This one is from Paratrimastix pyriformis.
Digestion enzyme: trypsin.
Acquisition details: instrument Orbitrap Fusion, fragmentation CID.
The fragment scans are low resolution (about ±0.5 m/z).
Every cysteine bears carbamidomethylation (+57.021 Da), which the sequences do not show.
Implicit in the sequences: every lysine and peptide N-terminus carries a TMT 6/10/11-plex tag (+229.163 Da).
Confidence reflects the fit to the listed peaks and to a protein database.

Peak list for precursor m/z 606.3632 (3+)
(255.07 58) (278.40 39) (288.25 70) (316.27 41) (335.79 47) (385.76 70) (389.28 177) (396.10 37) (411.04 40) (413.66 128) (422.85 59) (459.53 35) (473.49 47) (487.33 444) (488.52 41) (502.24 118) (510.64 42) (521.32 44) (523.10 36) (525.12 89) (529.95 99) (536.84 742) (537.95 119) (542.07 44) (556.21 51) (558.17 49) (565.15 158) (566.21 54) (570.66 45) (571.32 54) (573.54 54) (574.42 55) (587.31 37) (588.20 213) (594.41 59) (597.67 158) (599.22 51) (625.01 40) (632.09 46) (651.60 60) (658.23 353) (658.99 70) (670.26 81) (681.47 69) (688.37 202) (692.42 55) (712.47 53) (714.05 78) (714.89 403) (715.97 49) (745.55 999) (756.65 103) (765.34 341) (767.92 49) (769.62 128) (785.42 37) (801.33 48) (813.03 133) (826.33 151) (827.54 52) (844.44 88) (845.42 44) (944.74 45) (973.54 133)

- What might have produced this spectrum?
  VLDLVGFVGDALTIR
Probability correct: 99%
Competing matches: none found

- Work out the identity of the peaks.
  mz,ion
536.84,b8(2+)
487.33,b7(2+)
714.89,b12(2+)
658.23,b11(2+)
765.34,b13(2+)
688.37,y6
389.28,y3
565.15,b9(2+) or y11-H2O(2+)
973.54,b7
813.03,b14-H2O(2+)
413.66,y8-H2O(2+) or b6(2+)
769.62,b5
502.24,y4
756.65,b13-H2O(2+)
525.12,y10(2+)
844.44,y8
670.26,b4 or y6-H2O
288.25,y2
422.85,y8(2+)
574.42,y11(2+)
845.42,y8 M+1

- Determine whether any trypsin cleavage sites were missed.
  It has none.

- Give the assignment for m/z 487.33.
  The peak at m/z 487.33 is b7(2+): the first 7 residues (VLDLVGF), charge 2+.